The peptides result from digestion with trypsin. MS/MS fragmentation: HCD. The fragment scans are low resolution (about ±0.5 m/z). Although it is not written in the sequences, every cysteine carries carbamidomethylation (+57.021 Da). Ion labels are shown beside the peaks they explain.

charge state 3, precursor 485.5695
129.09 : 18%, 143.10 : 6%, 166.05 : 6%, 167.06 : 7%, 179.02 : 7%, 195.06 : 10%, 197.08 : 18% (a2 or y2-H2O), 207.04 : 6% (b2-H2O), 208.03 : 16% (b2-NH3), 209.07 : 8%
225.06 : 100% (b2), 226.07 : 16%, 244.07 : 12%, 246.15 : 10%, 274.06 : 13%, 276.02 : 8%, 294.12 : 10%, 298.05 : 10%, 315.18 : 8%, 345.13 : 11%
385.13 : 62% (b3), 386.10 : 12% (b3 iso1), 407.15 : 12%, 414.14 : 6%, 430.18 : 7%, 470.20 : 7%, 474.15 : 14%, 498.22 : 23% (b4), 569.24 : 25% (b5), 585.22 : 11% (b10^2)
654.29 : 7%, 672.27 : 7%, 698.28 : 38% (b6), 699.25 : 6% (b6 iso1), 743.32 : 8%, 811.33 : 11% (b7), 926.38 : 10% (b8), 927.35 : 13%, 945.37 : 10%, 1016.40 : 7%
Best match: SHCIAEIDKDAVP, 0.99
Molecular formula: C61H99N17O22S | Calculated monoisotopic mass: 1453.6871 Da | Precursor mass error: -0.3 ppm | Backbone bonds with an ion: 8 of 12 | Observed mass: 1453.687 Da | Cleavage: one end was not made by the enzyme | Order not fixed by the main ion series: S1-H2, K9-D10, A11-P13